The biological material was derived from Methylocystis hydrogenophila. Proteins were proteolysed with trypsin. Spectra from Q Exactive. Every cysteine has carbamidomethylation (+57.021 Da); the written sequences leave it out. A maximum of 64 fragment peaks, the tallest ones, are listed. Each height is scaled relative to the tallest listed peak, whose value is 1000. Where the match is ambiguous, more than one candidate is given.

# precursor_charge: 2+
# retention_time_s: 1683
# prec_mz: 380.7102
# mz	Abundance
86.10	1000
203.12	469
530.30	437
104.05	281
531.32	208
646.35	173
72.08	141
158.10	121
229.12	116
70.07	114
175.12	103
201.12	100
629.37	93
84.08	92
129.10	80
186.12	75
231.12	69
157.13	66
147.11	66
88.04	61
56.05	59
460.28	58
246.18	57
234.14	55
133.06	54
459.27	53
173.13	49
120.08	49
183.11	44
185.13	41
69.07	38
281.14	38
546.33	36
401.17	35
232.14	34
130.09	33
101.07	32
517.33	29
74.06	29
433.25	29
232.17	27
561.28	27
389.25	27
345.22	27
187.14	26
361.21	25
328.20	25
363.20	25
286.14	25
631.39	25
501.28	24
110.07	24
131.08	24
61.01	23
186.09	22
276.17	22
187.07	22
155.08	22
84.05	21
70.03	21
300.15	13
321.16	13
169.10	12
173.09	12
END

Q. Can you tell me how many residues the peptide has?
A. Residues: 7.

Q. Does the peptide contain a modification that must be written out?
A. Modifications to report: none.

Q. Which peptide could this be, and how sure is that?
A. MVANIGR (prob. 99%)

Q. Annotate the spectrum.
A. 175.12 [y1]; 232.14 [y2]; 345.22 [y3]; 459.27 [y4]; 530.30 [y5]; 629.37 [y6]; 231.12 [b2]; 328.20 [y3-NH3]; 203.12 [a2]; 186.09 [int(AN)]; 72.08 [imm V]; 86.10 [imm L/I]; 104.05 [imm M]

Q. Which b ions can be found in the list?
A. b2.